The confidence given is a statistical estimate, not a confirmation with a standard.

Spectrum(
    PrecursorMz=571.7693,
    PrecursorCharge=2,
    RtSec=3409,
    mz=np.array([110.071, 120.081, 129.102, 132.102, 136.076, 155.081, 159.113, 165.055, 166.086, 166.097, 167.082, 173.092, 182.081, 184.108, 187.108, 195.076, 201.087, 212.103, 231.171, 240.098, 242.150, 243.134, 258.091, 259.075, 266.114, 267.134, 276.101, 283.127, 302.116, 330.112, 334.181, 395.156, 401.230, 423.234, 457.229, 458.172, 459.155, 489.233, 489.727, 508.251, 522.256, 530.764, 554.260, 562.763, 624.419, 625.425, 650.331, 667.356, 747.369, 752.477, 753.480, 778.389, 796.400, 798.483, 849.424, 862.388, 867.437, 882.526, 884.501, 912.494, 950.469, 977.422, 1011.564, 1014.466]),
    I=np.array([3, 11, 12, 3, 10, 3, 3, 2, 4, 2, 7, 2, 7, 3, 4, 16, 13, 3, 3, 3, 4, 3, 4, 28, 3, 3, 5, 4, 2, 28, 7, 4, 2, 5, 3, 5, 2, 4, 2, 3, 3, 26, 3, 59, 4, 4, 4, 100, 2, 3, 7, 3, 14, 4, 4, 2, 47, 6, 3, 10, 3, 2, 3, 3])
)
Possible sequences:
* QM(ox)AEPFRTF: very high, 99%
Modified residues: oxidation on M2; Theoretical neutral mass: 1141.5226 Da; Precursor error: +1.2 ppm; Share of listed intensity explained: 65%; Backbone bonds with an ion: 7 of 8; Protein: Ferroportin (SLC40A1, Q9NP59); Residues: 287-295; Neutral mass: 1141.524 Da; Stretches of unproven order: P5-F6
Matched peaks:
667.356,y5
562.763,p-H2O^2+
867.437,y7
259.075,b2-NH3
330.112,b3-NH3
796.400,y6
201.087,internal-AE
120.081,Imm-F
334.181,y5^2+
276.101,b2
458.172,b4-H2O
423.234,y3
166.086,y1
849.424,y7-H2O
489.233,b8^2+
650.331,y5-NH3
258.091,b2-H2O
778.389,y6-H2O
212.103,b2-CH4SO
950.469,y8-CH4SO
1014.466,y8
267.134,y2
459.155,b4-NH3
173.092,internal-AE-CO
401.230,internal-PFR

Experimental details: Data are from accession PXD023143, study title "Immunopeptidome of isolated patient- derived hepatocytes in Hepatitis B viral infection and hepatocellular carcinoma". The sample originates from Homo sapiens. Experimental condition: extract: HLA-I bound peptides (immunoprecipitation). The peptides under study were measured in the absence of a protease digestion step. Spectra from Orbitrap Fusion Lumos, fragmentation method HCD.